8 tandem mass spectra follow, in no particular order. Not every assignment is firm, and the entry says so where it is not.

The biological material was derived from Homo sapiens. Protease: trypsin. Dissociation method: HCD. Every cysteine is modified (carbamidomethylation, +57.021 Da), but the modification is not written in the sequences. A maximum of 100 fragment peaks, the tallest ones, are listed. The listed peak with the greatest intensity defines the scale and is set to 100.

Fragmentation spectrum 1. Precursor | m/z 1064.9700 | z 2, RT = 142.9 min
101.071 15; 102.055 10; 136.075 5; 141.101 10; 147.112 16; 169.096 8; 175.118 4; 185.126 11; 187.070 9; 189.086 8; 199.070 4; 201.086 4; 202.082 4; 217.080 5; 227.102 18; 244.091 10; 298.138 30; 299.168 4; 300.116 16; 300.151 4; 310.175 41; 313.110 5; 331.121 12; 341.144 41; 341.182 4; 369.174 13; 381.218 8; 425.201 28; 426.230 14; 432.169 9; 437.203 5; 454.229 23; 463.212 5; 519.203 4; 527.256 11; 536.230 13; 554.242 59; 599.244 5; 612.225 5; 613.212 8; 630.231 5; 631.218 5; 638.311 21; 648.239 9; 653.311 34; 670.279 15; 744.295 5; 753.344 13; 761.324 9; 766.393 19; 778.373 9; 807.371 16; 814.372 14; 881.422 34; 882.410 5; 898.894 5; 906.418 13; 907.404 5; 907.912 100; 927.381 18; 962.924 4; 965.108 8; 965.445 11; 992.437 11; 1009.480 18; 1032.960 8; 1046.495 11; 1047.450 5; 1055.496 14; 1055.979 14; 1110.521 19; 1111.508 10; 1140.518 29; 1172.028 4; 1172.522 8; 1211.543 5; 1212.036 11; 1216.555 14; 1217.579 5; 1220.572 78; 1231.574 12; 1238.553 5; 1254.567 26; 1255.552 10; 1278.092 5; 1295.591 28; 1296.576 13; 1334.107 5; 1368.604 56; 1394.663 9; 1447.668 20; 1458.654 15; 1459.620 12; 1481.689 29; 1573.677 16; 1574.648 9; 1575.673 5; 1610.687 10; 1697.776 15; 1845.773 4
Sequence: TSQ(+0.98)NSELNNMQDLVEDYK, 80%; TSQN(+0.98)SELNNMQDLVEDYK, 15%
Same sequence; the site is what is uncertain.
Annotated peaks (best match):
- y1, 147.112
- y2, 310.175
- y3, 425.201
- y4, 554.242
- y5, 653.311
- y6, 766.393
- y7, 881.422
- y8, 1009.480
- y9, 1140.518
- y10, 1254.567
- y11, 1368.604
- y12, 1481.689
- y14, 1697.776
- b2, 189.086
- b4, 432.169
- b5, 519.203
- b6, 648.239
- b7, 761.324
- b14, 1575.673
- y4-H2O, 536.230
- b3-H2O, 300.116
- b6-H2O, 630.231
- b6-NH3, 631.218
- b7-NH3, 744.295
- SQ(+0.98)N internal, 331.121
- imm. Q, 101.071
- imm. E, 102.055
- imm. Y, 136.075

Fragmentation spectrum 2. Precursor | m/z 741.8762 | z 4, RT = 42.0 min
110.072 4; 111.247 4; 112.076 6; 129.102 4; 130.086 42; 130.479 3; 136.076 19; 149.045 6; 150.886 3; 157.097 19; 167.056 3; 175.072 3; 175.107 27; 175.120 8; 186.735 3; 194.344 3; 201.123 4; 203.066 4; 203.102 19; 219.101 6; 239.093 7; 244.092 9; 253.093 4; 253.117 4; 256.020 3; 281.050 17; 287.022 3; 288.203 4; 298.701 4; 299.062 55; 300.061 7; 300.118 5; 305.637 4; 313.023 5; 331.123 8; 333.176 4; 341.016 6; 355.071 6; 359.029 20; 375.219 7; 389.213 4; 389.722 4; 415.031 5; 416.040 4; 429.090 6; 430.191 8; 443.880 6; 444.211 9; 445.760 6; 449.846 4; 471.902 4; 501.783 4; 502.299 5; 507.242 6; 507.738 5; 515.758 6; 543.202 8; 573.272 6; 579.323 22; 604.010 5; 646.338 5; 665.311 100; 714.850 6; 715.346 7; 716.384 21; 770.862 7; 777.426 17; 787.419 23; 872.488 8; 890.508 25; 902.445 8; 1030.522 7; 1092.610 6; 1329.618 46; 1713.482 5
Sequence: TTPLQTHSIIISDQVPSDQDAHQYLR via the M+1 peak, 90%
Stretches of unproven order: P3-I10, I11-Q14, P16-S17, Q23-Y24
Annotated peaks:
- y1, 175.120
- y2, 288.203
- y4, 579.323
- y5, 716.384
- y6, 787.419
- y7, 902.445
- y8, 1030.522
- y8^2, 515.758
- y9^2, 573.272
- y11, 1329.618
- y11^2, 665.311
- y11^3, 443.880
- y12^2, 714.850
- b2, 203.102
- b10, 1092.610
- y8-NH3^2, 507.242
- a2, 175.107
- SD-CO internal, 175.072
- SI internal, 201.123
- SD internal, 203.066
- DQ internal, 244.092
- PSD internal, 300.118
- SDQ internal, 331.123
- SDQV internal, 430.191
- ISDQ internal, 444.211
- PSDQD internal, 543.202
- imm. H, 110.072
- imm. Y, 136.076
- y12^2 isotope, 715.346

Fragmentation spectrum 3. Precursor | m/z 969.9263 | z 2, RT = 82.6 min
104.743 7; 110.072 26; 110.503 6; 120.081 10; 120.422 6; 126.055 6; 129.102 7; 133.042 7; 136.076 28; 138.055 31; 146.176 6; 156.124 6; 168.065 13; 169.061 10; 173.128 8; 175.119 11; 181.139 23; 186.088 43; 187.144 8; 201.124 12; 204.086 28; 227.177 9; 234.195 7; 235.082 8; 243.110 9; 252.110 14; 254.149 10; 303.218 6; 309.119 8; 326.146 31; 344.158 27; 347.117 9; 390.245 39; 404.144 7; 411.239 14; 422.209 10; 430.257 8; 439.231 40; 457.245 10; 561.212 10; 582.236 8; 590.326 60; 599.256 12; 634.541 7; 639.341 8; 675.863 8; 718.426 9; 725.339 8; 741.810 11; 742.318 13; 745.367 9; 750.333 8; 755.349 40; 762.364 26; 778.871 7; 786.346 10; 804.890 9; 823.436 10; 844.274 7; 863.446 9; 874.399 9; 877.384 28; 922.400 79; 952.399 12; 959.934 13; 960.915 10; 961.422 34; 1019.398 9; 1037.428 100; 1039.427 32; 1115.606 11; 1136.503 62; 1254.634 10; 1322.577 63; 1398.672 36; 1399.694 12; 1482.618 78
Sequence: GQGTICWVDCGDAESRK, 99%
Stretches of unproven order: G1-Q2, G11-D12, A13-E14, R16-K17
Annotated peaks:
- y2, 303.218
- y3, 390.245
- y5, 590.326
- y7, 762.364
- y8, 922.400
- y9, 1037.428
- y10, 1136.503
- y11, 1322.577
- y12, 1482.618
- y12^2, 741.810
- y15^2, 877.384
- b2, 186.088
- b3, 243.110
- b4, 344.158
- b5, 457.245
- y1-H2O, 129.102
- b2-NH3, 169.061
- b4-H2O, 326.146
- b5-H2O, 439.231
- b6-H2O, 599.256
- prec-H2O^2, 960.915
- prec-NH3^2, 961.422
- CW internal, 347.117
- CWVD internal, 561.212
- imm. C(cam), 133.042
- y12^2 isotope, 742.318

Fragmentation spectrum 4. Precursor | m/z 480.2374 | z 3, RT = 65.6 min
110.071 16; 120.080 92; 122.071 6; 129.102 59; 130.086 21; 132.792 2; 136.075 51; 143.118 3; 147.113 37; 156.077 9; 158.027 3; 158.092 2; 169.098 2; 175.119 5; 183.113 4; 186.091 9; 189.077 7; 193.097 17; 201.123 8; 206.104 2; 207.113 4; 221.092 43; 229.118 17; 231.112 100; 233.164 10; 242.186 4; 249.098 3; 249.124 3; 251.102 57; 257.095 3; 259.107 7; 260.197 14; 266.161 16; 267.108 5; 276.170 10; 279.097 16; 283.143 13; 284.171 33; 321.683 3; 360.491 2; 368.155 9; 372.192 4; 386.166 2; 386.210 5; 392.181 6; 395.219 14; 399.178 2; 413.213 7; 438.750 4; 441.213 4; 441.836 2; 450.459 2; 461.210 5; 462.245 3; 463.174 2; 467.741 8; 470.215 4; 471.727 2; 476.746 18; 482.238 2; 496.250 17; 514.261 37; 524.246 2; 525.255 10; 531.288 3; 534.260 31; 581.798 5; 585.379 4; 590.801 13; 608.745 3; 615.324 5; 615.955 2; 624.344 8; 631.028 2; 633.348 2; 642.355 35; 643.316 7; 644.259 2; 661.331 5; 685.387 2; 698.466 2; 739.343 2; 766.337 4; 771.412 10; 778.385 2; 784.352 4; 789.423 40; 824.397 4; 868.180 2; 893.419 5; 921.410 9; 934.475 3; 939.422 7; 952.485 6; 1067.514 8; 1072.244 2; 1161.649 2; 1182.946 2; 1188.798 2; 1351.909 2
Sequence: (-17.03)-QFLDYFKTEHK, 99%
Stretches of unproven order: Q1-F2
Annotated peaks:
- y1, 147.113
- y2, 284.171
- y3, 413.213
- y3^2, 207.113
- y4, 514.261
- y5, 642.355
- y5^2, 321.683
- y6, 789.423
- y6^2, 395.219
- y7, 952.485
- y7^2, 476.746
- y8, 1067.514
- y8^2, 534.260
- y9^2, 590.801
- b2, 259.107
- b3, 372.192
- y1-H2O, 129.102
- y1-NH3, 130.086
- y2-H2O, 266.161
- y4-H2O, 496.250
- y4-NH3^2, 249.124
- y5-H2O, 624.344
- y6-H2O, 771.412
- y6-H2O^2, 386.210
- y7-H2O, 934.475
- y7-H2O^2, 467.741
- y8-H2O^2, 525.255
- y9-H2O^2, 581.798
- a2, 231.112
- LD-CO internal, 201.123
- LD internal, 229.118
- EH-H2O internal, 249.098
- DY-CO internal, 251.102
- EH internal, 267.108
- FK internal, 276.170
- DY internal, 279.097
- TEH internal, 368.155
- LDY internal, 392.181
- imm. H, 110.071
- imm. F, 120.080
- imm. Y, 136.075

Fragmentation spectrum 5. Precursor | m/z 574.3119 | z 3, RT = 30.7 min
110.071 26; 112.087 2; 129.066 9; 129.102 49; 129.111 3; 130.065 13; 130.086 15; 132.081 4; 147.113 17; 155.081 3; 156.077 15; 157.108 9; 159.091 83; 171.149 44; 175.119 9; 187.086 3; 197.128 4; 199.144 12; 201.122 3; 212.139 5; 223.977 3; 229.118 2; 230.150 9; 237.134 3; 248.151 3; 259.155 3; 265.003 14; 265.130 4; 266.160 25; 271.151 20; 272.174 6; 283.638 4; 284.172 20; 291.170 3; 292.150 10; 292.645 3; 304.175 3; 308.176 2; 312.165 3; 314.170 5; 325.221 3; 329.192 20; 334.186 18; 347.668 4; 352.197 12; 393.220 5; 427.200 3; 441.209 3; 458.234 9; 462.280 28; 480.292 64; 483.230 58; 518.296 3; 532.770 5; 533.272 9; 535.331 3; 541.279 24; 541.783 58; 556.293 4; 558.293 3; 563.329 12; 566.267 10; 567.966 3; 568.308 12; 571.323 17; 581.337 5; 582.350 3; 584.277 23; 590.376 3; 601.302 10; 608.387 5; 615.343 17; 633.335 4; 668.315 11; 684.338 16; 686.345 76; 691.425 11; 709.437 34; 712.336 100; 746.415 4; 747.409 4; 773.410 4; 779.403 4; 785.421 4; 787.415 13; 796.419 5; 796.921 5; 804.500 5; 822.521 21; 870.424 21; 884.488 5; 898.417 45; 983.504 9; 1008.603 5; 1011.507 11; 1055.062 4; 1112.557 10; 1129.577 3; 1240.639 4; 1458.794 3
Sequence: RNPDTQWITKPVHK via the M+1 peak, 90%
Stretches of unproven order: R1-N2, P3-D4, P11-V12
Annotated peaks:
- y1, 147.113
- y2, 284.172
- y4, 480.292
- y5, 608.387
- y6, 709.437
- y7, 822.521
- y8, 1008.603
- b2, 271.151
- b4, 483.230
- b5, 584.277
- b5^2, 292.645
- b6, 712.336
- b7, 898.417
- b8, 1011.507
- b9, 1112.557
- b10, 1240.639
- b13^2, 787.415
- y1-H2O, 129.102
- y1-NH3, 130.086
- y2-H2O, 266.160
- y4-H2O, 462.280
- y6-H2O, 691.425
- y7-H2O, 804.500
- y13-H2O^2, 773.410
- b5-H2O, 566.267
- b5-H2O^2, 283.638
- b6-H2O^2, 347.668
- a6, 684.338
- a7, 870.424
- a8, 983.504
- prec-NH3^3, 568.308
- PV internal, 197.128
- TK-H2O internal, 212.139
- TK internal, 230.150
- VH internal, 237.134
- KPV internal, 325.221
- PVH internal, 334.186
- imm. H, 110.071
- imm. R-NH3, 112.087
- imm. W, 159.091

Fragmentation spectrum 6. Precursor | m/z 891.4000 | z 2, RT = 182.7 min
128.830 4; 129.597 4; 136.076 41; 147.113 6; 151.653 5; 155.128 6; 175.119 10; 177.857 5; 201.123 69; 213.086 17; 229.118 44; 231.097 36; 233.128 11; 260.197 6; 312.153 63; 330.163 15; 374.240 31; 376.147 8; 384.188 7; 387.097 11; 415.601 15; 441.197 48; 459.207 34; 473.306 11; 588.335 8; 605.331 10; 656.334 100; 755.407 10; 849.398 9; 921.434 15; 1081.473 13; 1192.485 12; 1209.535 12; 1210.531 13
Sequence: DLTEIQ(+0.98)CDMSDVNLK, 55%; DLTEIQCDMSDVNLK via the M+1 peak, 40%
Either deamidation, or the instrument picked a heavier isotope.
Annotated peaks (best match):
- y1, 147.113
- y2, 260.197
- y3, 374.240
- y4, 473.306
- y5, 588.335
- y8, 921.434
- y9, 1081.473
- b2, 229.118
- b3, 330.163
- b4, 459.207
- y10-H2O, 1192.485
- b3-H2O, 312.153
- b4-H2O, 441.197
- a2, 201.123
- TE-H2O internal, 213.086
- TE internal, 231.097

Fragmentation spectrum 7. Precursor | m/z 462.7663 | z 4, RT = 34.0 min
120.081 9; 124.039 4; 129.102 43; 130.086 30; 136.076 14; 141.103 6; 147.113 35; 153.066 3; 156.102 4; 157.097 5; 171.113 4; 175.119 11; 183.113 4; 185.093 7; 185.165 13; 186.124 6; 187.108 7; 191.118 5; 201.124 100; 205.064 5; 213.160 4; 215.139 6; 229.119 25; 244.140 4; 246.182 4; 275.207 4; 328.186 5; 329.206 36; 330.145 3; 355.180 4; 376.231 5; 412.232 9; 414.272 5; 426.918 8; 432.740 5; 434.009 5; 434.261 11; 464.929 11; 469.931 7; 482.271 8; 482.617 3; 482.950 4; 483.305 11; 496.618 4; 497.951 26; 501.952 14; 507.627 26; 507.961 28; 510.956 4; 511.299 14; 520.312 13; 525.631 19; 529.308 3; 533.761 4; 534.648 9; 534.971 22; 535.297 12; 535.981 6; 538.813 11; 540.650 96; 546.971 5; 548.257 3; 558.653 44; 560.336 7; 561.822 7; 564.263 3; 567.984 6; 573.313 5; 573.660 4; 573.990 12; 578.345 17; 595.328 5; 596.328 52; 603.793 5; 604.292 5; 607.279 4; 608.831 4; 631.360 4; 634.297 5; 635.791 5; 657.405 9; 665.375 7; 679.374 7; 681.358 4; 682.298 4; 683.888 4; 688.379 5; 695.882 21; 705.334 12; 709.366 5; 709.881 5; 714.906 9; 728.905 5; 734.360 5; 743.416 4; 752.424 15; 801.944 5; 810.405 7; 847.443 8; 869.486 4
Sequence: DLVIERPRPDSRPAVK, 99%
Stretches of unproven order: P7-R8, S11-R12, P13-A14
Annotated peaks:
- y1, 147.113
- y2, 246.182
- y4, 414.272
- y6, 657.405
- y6^2, 329.206
- y8, 869.486
- y10^2, 561.822
- y11^3, 426.918
- y12^3, 469.931
- y13^3, 507.627
- y14^3, 540.650
- y15^3, 578.345
- y15^4, 434.009
- b2, 229.119
- b3, 328.186
- b9^2, 538.813
- b10^2, 596.328
- b14^2, 801.944
- b15^3, 567.984
- y1-H2O, 129.102
- y1-NH3, 130.086
- y11-NH3^2, 631.360
- y12-NH3^2, 695.882
- y13-NH3^2, 752.424
- a2, 201.124
- AV internal, 171.113
- LV-CO internal, 185.165
- LV internal, 213.160
- SR internal, 244.140
- SRPA internal, 412.232
- y15^4 isotope, 434.261
- y13^3 isotope, 507.961

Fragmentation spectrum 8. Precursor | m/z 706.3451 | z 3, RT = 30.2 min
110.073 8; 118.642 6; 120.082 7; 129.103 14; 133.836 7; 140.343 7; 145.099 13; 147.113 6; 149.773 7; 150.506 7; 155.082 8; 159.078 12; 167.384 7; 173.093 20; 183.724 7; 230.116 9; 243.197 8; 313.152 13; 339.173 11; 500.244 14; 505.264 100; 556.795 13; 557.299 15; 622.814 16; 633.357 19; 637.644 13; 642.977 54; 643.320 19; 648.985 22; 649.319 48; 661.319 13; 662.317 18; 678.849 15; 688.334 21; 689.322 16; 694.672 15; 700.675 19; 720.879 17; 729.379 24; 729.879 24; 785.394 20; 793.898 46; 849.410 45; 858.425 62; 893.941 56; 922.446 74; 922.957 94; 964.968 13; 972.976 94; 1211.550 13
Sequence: ATTGAEETLMHDQVKPSSSK, 99%
Stretches of unproven order: A1-T2, L9-M10, H11-V14, P16-S19
Annotated peaks:
- y1, 147.113
- y5, 505.264
- y6, 633.357
- y10^2, 556.795
- y12^2, 678.849
- y13^2, 729.379
- y14^2, 793.898
- y15^2, 858.425
- y16^2, 893.941
- y17^2, 922.446
- y18^2, 972.976
- y18^3, 648.985
- b2, 173.093
- y1-H2O, 129.103
- y14-NH3^2, 785.394
- y15-H2O^2, 849.410
- b2-H2O, 155.082
- b4-H2O, 313.152
- a2, 145.099
- prec-NH3^3, 700.675
- TG internal, 159.078
- TGA internal, 230.116
- imm. H, 110.073
- y10^2 isotope, 557.299
- y18^3 isotope, 649.319
- y13^2 isotope, 729.879